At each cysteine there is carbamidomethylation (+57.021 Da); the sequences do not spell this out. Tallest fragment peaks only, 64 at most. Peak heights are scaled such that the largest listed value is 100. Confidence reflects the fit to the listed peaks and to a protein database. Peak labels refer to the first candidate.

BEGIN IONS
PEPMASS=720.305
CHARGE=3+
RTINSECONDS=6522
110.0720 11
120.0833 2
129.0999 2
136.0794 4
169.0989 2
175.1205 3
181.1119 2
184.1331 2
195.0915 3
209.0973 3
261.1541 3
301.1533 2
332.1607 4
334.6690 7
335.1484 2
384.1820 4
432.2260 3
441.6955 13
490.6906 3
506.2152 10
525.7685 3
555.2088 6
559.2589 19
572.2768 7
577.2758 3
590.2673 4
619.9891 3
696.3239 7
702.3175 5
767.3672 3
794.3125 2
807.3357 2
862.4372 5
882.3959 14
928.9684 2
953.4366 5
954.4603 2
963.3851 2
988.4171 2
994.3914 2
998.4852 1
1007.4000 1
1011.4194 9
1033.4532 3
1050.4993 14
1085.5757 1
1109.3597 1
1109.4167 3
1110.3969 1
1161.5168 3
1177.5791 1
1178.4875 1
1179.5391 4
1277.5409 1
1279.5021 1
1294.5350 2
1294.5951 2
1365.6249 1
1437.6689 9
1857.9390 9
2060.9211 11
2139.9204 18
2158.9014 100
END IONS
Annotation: 110.0720 imm. H, 120.0833 imm. F, 169.0989 int(PA), 261.1541 y2, 332.1607 int(PAY), 384.1820 b7-H3PO4^2+, 441.6955 b8-H3PO4^2+, 490.6906 b8^2+, 506.2152 b9-H3PO4^2+, 555.2088 b9^2+, 559.2589 b5-H3PO4, 572.2768 y5, 590.2673 y10^2+, 696.3239 b6-H3PO4, 702.3175 y6-NH3, 767.3672 b7-H3PO4, 794.3125 b6, 882.3959 y7, 953.4366 y8, 1011.4194 b9-H3PO4, 1033.4532 y9-NH3, 1050.4993 y9, 1109.4167 b9, 1161.5168 y10-H2O, 1179.5391 y10, 1277.5409 y11-NH3, 1294.5951 y11, 1365.6249 y12, 2158.9014 p
Assignment: RAFS(ph)DHADEPAYFSSHNK
Match probability: 99%
Mods: phosphorylation on S4
Elemental formula: C91H128N27O33P
Monoisotopic mass: 2157.8905 Da
Bonds covered: 8 of 17
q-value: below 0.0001

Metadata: Conditions of this sample: organism: Hordeum vulgare; strain: Golden Promise; material: embryo; extract: phosphopeptide enrichment (HAMMOC, titania). The digestion used trypsin. The mass spectrometer used for acquisition was TripleTOF 5600.